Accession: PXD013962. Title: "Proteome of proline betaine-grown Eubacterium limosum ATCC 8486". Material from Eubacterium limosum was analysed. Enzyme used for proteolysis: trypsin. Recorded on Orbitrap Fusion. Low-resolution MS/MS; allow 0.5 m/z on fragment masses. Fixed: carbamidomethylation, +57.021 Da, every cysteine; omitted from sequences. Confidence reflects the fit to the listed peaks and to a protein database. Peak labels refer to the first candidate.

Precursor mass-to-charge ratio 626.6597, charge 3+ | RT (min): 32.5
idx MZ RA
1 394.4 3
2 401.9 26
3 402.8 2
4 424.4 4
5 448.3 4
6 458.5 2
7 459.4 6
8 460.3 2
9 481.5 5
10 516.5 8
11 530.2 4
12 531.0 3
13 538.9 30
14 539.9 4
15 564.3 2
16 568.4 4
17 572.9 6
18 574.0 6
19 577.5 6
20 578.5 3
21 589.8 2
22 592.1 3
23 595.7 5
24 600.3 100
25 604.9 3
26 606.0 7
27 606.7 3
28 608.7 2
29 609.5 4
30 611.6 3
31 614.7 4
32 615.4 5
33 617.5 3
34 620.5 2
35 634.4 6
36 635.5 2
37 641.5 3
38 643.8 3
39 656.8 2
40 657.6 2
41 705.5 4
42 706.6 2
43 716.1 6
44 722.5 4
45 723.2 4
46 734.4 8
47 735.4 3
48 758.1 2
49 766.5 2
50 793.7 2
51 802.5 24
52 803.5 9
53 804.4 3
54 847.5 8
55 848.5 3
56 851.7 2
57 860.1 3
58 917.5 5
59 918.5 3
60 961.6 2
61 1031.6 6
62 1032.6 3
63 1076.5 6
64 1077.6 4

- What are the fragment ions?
  - 538.9: b_9++
- 401.9: y_7++
- 802.5: y_7
- 803.5: y_7 isotope
- 516.5: y_9++
- 734.4: b_6
- 847.5: b_7
- 634.4: y_5
- 1076.5: b_9
- 1031.6: y_9
- 917.5: y_8
- 705.5: y_6
- 1077.6: b_9 isotope
- 448.3: y_4
- 848.5: b_7 isotope
- 1032.6: y_9 isotope
- 918.5: y_8 isotope
- 635.5: y_5 isotope
- 766.5: b_13++
- 706.6: y_6 isotope
- 961.6: b_8

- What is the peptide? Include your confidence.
  YKVDDILNDPAWTSIK 99%